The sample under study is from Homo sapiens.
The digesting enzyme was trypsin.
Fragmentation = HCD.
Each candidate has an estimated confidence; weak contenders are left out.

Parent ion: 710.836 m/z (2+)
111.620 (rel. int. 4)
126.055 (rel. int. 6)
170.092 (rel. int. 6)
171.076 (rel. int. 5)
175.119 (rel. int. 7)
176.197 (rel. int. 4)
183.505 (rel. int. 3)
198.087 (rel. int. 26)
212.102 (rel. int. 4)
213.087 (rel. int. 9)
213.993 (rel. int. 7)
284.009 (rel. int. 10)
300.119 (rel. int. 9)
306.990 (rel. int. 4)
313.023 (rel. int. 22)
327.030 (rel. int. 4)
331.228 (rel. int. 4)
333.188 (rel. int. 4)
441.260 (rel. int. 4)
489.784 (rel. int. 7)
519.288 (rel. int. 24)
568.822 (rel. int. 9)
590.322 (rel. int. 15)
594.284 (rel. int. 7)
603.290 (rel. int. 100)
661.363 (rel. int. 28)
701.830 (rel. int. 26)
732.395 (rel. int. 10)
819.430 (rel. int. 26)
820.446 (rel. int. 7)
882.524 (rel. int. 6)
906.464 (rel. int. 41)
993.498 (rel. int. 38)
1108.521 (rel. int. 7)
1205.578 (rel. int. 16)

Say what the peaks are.
603.29 (y13^2+), 906.46 (y10), 993.50 (y11), 661.36 (y7), 819.43 (y9), 198.09 (b2-H2O), 701.83 (prec-H2O^2+), 519.29 (y5), 1205.58 (y13), 590.32 (y6), 732.40 (y8), 213.09 (internal PN[Deamidated]), 300.12 (internal SPN[Deamidated]), 1108.52 (y12), 175.12 (y1), 594.28 (y13-H2O^2+), 333.19 (y3)

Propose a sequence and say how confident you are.
QSPN[Deamidated]SSSAAASVASR (near certain, 99%)

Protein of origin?
Probable E3 ubiquitin-protein ligase IRF2BPL (IRF2BPL, Q9H1B7), residues 214 to 228.